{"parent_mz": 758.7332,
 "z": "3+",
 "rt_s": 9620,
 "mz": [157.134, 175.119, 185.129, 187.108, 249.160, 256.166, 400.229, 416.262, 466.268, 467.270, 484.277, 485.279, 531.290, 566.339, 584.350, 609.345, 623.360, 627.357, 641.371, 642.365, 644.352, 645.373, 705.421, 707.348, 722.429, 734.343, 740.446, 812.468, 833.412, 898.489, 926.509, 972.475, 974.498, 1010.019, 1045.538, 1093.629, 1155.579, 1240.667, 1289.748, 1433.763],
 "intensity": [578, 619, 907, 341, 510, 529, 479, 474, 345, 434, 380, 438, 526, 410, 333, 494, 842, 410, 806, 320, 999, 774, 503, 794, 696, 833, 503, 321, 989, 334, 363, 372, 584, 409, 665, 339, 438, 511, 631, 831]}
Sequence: LAAASGAVLHDLGPEDLGGGQGLR
Estimated probability: 0.90
PTMs: none
Chemical formula: C97H160N30O33
Theoretical neutral mass: 2273.1764 Da
Matched intensity: 26%
Observed mass: 2273.178 Da
Stretches of unproven order: L1-A2, S5-L12, G13-L17, G18-L23
Annotated peaks: a2 at 157.13; y1 at 175.12; b2 at 185.13; b3 at 256.17; y7 at 644.35; y20++ at 974.50; y21++ at 1010.02; y22++ at 1045.54; y12 at 1155.58

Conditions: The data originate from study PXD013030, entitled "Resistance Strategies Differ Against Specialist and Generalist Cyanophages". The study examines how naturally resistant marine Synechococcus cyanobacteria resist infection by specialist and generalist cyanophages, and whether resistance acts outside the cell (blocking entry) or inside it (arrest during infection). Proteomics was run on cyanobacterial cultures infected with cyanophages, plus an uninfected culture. The enzyme used for digestion was trypsin. Acquisition: HCD on Q Exactive.